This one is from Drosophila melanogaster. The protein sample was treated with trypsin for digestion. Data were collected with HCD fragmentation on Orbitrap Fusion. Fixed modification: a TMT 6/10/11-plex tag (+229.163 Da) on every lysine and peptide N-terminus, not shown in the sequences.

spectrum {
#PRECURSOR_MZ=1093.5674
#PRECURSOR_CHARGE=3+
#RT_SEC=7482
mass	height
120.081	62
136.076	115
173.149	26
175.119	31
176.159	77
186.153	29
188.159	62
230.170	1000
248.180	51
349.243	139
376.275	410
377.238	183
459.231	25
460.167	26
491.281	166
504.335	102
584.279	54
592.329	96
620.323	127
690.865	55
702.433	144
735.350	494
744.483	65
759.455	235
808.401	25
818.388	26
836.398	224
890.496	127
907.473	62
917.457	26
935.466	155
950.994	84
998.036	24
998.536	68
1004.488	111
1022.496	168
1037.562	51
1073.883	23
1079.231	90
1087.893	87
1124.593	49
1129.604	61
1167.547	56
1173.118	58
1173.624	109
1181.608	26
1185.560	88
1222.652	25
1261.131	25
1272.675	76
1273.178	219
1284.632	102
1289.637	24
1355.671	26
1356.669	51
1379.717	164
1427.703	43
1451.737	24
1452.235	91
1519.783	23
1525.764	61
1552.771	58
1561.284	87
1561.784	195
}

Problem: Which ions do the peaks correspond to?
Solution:
376.275	y1
504.335	y2
702.433	y4
759.455	y5
890.496	y6
1037.562	y7
1124.593	y8
1379.717	y11
998.036	y17++
1272.675	y22++
1451.737	y25++
377.238	b1
491.281	b2
620.323	b3
735.350	b4
836.398	b5
935.466	b6
1022.496	b7
1185.560	b8
1284.632	b9
1355.671	b10
818.388	b5-H2O
917.457	b6-H2O
1004.488	b7-H2O
1167.547	b8-H2O
349.243	a1
592.329	a3
808.401	a5
907.473	a6
1087.893	prec-NH3+++
460.167	int NEDT
120.081	imm. F
136.076	imm. Y
230.170	whole tag
1273.178	y22++ M+1

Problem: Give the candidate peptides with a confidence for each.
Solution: FNEDTVSYVAAGIFRPGTSFMGPTQK
Est. probability: 99%

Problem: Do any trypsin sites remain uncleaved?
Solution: Zero missed sites.

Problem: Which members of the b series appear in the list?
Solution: b1, b2, b3, b4, b5, b6, b7, b8, b9 and b10.

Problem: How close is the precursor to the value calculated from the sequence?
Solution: Compared with the calculated m/z (1093.5689), the error amounts to -1.3 ppm.

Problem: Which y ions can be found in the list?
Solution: y1, y2, y4, y5, y6, y7, y8, y11, y17, y22 and y25.